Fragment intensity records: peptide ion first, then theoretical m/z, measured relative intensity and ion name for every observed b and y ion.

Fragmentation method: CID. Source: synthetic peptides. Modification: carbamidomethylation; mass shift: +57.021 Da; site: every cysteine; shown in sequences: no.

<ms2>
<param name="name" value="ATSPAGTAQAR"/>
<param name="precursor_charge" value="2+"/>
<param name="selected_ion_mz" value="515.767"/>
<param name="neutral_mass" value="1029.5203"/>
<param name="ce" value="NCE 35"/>
<mz>173.092 175.119 246.156 260.124 337.683 357.177 374.215 386.209 428.214 429.725 445.252 480.249 485.235 546.299 586.283 603.321 657.320 674.358 771.411 785.379 856.416 858.443 959.490</mz>
<rel_int>2 2 4 1 1 1 3 89 5 100 9 3 15 5 3 12 1 6 29 2 2 9 1</rel_int>
<label>"b2" "y1" "y2" "b3" "y7²⁺" "b4" "y3" "y8²⁺" "b5" "y9²⁺" "y4" "y10²⁺" "b6" "y5" "b7" "y6" "b8" "y7" "y8" "b9" "b10" "y9" "y10"</label>
</ms2>

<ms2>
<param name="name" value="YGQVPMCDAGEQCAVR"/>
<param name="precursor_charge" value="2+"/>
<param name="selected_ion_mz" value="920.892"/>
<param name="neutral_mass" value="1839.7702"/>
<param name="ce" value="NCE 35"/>
<mz>274.187 345.224 349.151 448.219 503.225 505.255 545.272 583.240 633.314 648.760 676.312 697.286 746.821 762.356 810.850 819.378 836.343 839.361 890.415 951.370 1005.442 1022.407 1079.428 1165.472 1208.471 1296.513 1336.530 1393.566 1492.634 1496.560 1567.597 1666.666</mz>
<rel_int>1 1 14 15 1 4 1 1 5 1 2 35 15 3 3 9 3 2 10 2 6 3 1 7 4 3 1 100 3 1 1 3</rel_int>
<label>"y2" "y3" "b3" "b4" "y9²⁺" "y4" "b5" "y10²⁺" "y5" "y11²⁺" "b6" "y12²⁺" "y13²⁺" "y6" "y14²⁺" "y7" "b7" "y15²⁺" "y8" "b8" "y9" "b9" "b10" "y10" "b11" "y11" "b12" "y12" "y13" "b13" "b14" "b15"</label>
</ms2>

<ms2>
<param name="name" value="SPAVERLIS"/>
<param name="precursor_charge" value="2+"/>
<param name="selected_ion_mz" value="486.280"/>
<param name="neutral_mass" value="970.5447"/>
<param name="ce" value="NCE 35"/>
<mz>185.092 219.134 256.129 309.184 320.674 332.218 355.198 358.719 377.216 394.237 433.758 442.764 617.362 640.341 716.430 753.425 787.467 866.509 884.520</mz>
<rel_int>5 3 11 1 2 1 12 1 29 2 100 16 30 4 14 36 14 6 1</rel_int>
<label>"b2" "y2" "b3" "y5²⁺" "b6²⁺" "y3" "b4" "y6²⁺" "b7²⁺" "y7²⁺" "b8²⁺" "y8²⁺" "y5" "b6" "y6" "b7" "y7" "b8" "y8"</label>
</ms2>

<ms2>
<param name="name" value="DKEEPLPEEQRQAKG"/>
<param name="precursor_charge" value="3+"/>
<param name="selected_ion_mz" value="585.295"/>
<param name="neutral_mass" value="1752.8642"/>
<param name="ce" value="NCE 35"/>
<mz>187.090 202.119 204.134 244.129 275.171 280.169 300.137 344.198 373.172 403.230 405.206 408.720 473.241 502.214 521.767 534.248 559.331 578.309 598.278 599.267 626.836 676.328 687.390 691.357 712.351 740.357 755.878 775.876 809.404 816.432 819.926 938.447 945.475 1042.528 1067.489 1155.612 1195.548 1252.664</mz>
<rel_int>1 1 3 7 2 1 2 7 6 1 5 8 1 9 31 4 8 2 2 2 99 3 3 28 10 5 100 16 1 3 2 2 1 10 2 1 1 1</rel_int>
<label>"b3²⁺" "y4²⁺" "y2" "b2" "y3" "y5²⁺" "b5²⁺" "y6²⁺" "b3" "y4" "b7²⁺" "y7²⁺" "y8²⁺" "b4" "y9²⁺" "b9²⁺" "y5" "y10²⁺" "b10²⁺" "b5" "y11²⁺" "b11²⁺" "y6" "y12²⁺" "b6" "b12²⁺" "y13²⁺" "b13²⁺" "b7" "y7" "y14²⁺" "b8" "y8" "y9" "b9" "y10" "b10" "y11"</label>
</ms2>

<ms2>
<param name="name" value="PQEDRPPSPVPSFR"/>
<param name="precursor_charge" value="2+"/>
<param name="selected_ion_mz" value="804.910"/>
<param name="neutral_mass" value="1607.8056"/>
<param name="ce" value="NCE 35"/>
<mz>226.119 322.187 355.161 395.216 409.219 410.701 454.217 470.188 492.269 502.743 506.272 552.278 570.320 600.804 605.341 626.289 627.833 644.320 692.354 702.393 717.854 723.342 756.384 789.425 820.395 886.478 907.427 983.531 1004.480 1103.548 1139.632 1200.601 1254.659 1287.633 1383.702 1434.701 1511.760</mz>
<rel_int>1 2 4 1 1 1 2 7 4 1 17 2 87 1 1 43 39 1 5 11 1 1 3 12 1 6 4 100 1 27 3 1 1 1 1 8 1</rel_int>
<label>"b2" "y2" "b3" "y7²⁺" "y3" "b7²⁺" "b8²⁺" "b4" "y9²⁺" "b9²⁺" "y4" "b10²⁺" "y10²⁺" "b11²⁺" "y5" "b5" "y11²⁺" "b12²⁺" "y12²⁺" "y6" "b13²⁺" "b6" "y13²⁺" "y7" "b7" "y8" "b8" "y9" "b9" "b10" "y10" "b11" "y11" "b12" "y12" "b13" "y13"</label>
</ms2>

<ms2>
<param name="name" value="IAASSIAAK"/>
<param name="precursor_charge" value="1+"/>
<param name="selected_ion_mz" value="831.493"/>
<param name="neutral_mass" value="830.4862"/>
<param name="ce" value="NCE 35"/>
<mz>256.166 289.187 343.198 402.271 430.230 489.303 543.314 576.335 614.351 647.372 685.388 718.409</mz>
<rel_int>9 52 18 55 44 43 42 71 48 100 31 17</rel_int>
<label>"b3" "y3" "b4" "y4" "b5" "y5" "b6" "y6" "b7" "y7" "b8" "y8"</label>
</ms2>

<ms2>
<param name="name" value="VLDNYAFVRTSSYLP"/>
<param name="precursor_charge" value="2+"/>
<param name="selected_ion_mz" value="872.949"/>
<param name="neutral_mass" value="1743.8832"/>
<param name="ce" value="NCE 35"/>
<mz>328.187 392.218 442.230 479.250 566.282 570.806 605.293 652.338 667.330 676.330 677.344 709.359 758.875 766.873 815.417 823.398 823.415 823.431 922.467 922.499 1069.568 1078.568 1140.605 1179.616 1266.648 1303.668 1353.680 1417.711 1516.743 1532.738 1629.827</mz>
<rel_int>1 1 1 1 1 1 2 1 1 1 3 10 46 8 100 9 9 9 3 3 3 2 3 1 3 1 3 1 13 1 5</rel_int>
<label>"b3" "y3" "b4" "y4" "y5" "y10²⁺" "b5" "y11²⁺" "y6" "b6" "b12²⁺" "y12²⁺" "b13²⁺" "y13²⁺" "b14²⁺" "b7" "y14²⁺" "y7" "b8" "y8" "y9" "b9" "y10" "b10" "b11" "y11" "b12" "y12" "b13" "y13" "b14"</label>
</ms2>

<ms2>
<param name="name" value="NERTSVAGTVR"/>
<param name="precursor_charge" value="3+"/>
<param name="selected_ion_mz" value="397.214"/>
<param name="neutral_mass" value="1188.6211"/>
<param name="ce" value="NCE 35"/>
<mz>175.119 188.121 216.632 244.093 251.124 252.150 274.187 294.640 301.685 344.175 345.201 375.235 379.693 400.194 408.204 432.257 458.728 473.775 501.242 503.294 508.262 538.296 588.274 602.362 687.342 689.394 758.379 790.442 815.401 916.448 946.543</mz>
<rel_int>1 1 4 6 1 29 5 6 10 41 11 13 79 1 4 100 2 23 2 76 1 4 15 3 32 1 2 1 1 1 1</rel_int>
<label>"y1" "y3²⁺" "y4²⁺" "b2" "b4²⁺" "y5²⁺" "y2" "b5²⁺" "y6²⁺" "b6²⁺" "y7²⁺" "y3" "b7²⁺" "b3" "b8²⁺" "y4" "b9²⁺" "y9²⁺" "b4" "y5" "b10²⁺" "y10²⁺" "b5" "y6" "b6" "y7" "b7" "y8" "b8" "b9" "y9"</label>
</ms2>

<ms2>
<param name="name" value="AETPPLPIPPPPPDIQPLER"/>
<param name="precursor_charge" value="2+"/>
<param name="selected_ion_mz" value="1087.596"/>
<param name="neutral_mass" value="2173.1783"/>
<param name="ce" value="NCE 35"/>
<mz>304.162 399.187 417.246 496.240 514.298 581.317 609.324 629.843 642.357 678.370 706.377 755.441 783.438 819.461 839.980 870.468 888.506 916.514 937.033 967.521 987.557 1013.567 1052.078 1064.573 1110.619 1161.626 1207.672 1258.679 1304.725 1355.732 1419.752 1468.816 1532.836 1565.869 1660.895 1678.953 1757.947 1776.005 1871.031 1873.058</mz>
<rel_int>1 1 1 1 3 3 6 1 2 11 1 5 1 33 1 1 1 3 62 2 15 2 1 4 2 5 1 6 1 100 2 1 2 17 4 1 1 1 1 1</rel_int>
<label>"y2" "b4" "y3" "b5" "y4" "y10²⁺" "b6" "y11²⁺" "y5" "y12²⁺" "b7" "y6" "y14²⁺" "b8" "y15²⁺" "y7" "y16²⁺" "b9" "y17²⁺" "y8" "y18²⁺" "b10" "y19²⁺" "y9" "b11" "y10" "b12" "y11" "b13" "y12" "b14" "y13" "b15" "y14" "b16" "y15" "b17" "y16" "b18" "y17"</label>
</ms2>

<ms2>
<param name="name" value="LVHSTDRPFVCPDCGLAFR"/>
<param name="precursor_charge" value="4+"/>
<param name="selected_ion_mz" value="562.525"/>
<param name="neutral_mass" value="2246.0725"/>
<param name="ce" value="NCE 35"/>
<mz>175.119 197.116 213.160 219.129 253.658 269.653 270.480 282.169 322.187 327.166 350.219 362.184 384.877 393.224 405.217 437.251 438.220 453.743 468.224 470.571 506.309 508.914 527.277 532.259 538.298 548.239 570.601 576.812 581.264 618.959 633.294 642.638 653.325 656.827 671.308 678.981 691.661 705.353 723.361 762.867 809.426 838.388 842.882 855.398 871.393 906.479 927.935 935.440 949.438 963.453 1053.548 1067.501 1152.616 1312.647 1524.726</mz>
<rel_int>2 1 6 1 4 1 1 3 18 1 1 10 1 100 2 1 6 1 11 3 16 43 3 9 2 4 1 10 17 60 2 11 1 41 2 2 4 1 16 24 1 1 11 1 77 1 6 2 1 2 1 1 1 1 1</rel_int>
<label>"y1" "y3²⁺" "b2" "b4²⁺" "y4²⁺" "b5²⁺" "b7³⁺" "y5²⁺" "y2" "b6²⁺" "b3" "y6²⁺" "b10³⁺" "y3" "b7²⁺" "b4" "b11³⁺" "b8²⁺" "y8²⁺" "b12³⁺" "y4" "b13³⁺" "b9²⁺" "y13³⁺" "b5" "y9²⁺" "y14³⁺" "b10²⁺" "b15³⁺" "b16³⁺" "y16³⁺" "b17³⁺" "b6" "b11²⁺" "y11²⁺" "y17³⁺" "b18³⁺" "b12²⁺" "y6" "b13²⁺" "b7" "y7" "b14²⁺" "y14²⁺" "b15²⁺" "b8" "b16²⁺" "y8" "y16²⁺" "b17²⁺" "b9" "y18²⁺" "b10" "b11" "b13"</label>
</ms2>

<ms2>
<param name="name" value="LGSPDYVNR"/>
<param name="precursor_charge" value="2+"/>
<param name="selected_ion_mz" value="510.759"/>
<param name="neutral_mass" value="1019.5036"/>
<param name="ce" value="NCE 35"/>
<mz>171.113 175.119 258.145 276.150 289.162 333.664 355.198 382.190 388.230 425.706 454.217 470.225 551.294 633.288 666.321 732.356 763.373 846.399 850.405 907.427</mz>
<rel_int>8 3 25 1 12 1 2 90 18 100 2 5 37 4 12 5 86 2 15 12</rel_int>
<label>"b2" "y1" "b3" "y4²⁺" "y2" "y5²⁺" "b4" "y6²⁺" "y3" "y7²⁺" "y8²⁺" "b5" "y4" "b6" "y5" "b7" "y6" "b8" "y7" "y8"</label>
</ms2>

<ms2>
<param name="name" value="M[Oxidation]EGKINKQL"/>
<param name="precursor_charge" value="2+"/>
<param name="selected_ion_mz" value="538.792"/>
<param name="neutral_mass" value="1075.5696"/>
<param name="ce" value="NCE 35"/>
<mz>260.160 277.085 288.147 308.195 334.107 345.168 372.242 388.255 400.753 409.215 462.202 465.274 473.245 502.298 575.286 615.382 689.329 743.477 800.499 817.424 929.541 945.482</mz>
<rel_int>19 14 1 1 6 1 1 9 17 15 12 10 100 13 14 12 10 4 33 71 4 1</rel_int>
<label>"y2" "b2" "b5²⁺" "y5²⁺" "b3" "b6²⁺" "y6²⁺" "y3" "y7²⁺" "b7²⁺" "b4" "y8²⁺" "b8²⁺" "y4" "b5" "y5" "b6" "y6" "y7" "b7" "y8" "b8"</label>
</ms2>